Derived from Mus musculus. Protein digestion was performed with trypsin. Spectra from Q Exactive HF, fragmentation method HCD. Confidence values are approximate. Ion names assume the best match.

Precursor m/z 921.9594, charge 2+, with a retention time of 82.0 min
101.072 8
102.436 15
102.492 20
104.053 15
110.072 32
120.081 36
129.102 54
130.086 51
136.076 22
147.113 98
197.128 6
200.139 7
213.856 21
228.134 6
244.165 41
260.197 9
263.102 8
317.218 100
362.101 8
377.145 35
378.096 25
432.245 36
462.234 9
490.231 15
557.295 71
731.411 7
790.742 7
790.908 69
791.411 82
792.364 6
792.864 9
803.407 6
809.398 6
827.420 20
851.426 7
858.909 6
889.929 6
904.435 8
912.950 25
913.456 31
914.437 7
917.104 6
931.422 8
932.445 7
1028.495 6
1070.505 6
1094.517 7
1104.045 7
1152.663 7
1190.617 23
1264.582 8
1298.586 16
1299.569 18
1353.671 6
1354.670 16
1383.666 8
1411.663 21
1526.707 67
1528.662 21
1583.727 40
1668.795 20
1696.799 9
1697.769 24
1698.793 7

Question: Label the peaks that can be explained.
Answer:
- 120.081: F immonium
- 129.102: y1-H2O+
- 130.086: y1-NH3+
- 136.076: Y immonium
- 147.113: y1+
- 200.139: internal NL-CO
- 228.134: internal NL
- 260.197: y2+
- 263.102: b2+
- 317.218: y3+
- 377.145: b3+
- 432.245: y4+
- 462.234: a4+
- 490.231: b4+
- 790.908: y14++
- 791.411: y14++ isotope
- 792.364: b14++
- 792.864: b14++ isotope
- 912.950: parent-H2O++
- 913.456: parent-NH3++
- 1190.617: y11+
- 1298.586: b11+
- 1353.671: y12+
- 1383.666: a12+
- 1411.663: b12+
- 1526.707: b13+
- 1583.727: b14+
- 1668.795: a15+
- 1696.799: b15+

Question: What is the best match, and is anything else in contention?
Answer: FDNLYGCRESLIDGIK 0.99